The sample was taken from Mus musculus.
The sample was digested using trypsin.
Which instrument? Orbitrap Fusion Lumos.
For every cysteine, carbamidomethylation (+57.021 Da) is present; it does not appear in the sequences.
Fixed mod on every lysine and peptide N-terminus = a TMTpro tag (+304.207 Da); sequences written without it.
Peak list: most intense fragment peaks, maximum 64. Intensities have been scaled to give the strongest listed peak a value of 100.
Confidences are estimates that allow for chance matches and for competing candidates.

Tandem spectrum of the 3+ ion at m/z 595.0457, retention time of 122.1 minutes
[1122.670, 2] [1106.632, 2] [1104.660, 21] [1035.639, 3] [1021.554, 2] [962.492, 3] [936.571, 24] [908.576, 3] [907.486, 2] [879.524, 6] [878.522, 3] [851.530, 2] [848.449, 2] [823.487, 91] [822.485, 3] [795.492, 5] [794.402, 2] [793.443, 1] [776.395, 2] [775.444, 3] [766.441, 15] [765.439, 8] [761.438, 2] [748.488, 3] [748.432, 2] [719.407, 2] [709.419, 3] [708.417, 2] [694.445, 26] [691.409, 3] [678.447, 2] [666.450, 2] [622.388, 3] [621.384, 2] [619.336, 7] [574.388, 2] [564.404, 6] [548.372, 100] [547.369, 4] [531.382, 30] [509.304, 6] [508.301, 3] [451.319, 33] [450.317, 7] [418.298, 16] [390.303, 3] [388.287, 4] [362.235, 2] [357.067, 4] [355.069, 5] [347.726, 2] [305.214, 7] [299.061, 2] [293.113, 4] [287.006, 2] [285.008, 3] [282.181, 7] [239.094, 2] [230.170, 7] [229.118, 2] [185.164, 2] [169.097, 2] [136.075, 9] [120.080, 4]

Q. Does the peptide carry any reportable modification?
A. Negative.

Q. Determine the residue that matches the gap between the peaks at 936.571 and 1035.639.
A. Peak-to-peak difference 99.068; matches valine (V), residue mass 99.068.

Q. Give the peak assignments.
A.
- y1+ +K, 451.319
- y2+ +P, 548.372
- y4+ +SI, 748.488
- b1+ +L, 418.298
- b2+ +L, 531.382
- b3+ +Y, 694.445
- b4+ +E, 823.487
- b5+ +L, 936.571
- b6+ +V, 1035.639
- b7+ +S, 1122.670
- b7-H2O+, 1104.660
- a1+, 390.303
- a3+, 666.450
- a4+, 795.492
- a5+, 908.576
- internal YE, 293.113
- immonium Y, 136.075
- tag ion, 305.214

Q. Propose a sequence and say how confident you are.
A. LLYELVSIPK (secure, 99%)
Another precursor seems to contribute: GFLSGLLDNIK (3+), giving b2+ 509.304, y2+ 564.404, b3+ 622.388, y3+ 678.447, b4+ 709.419, b5+ 766.441, b6+ 879.524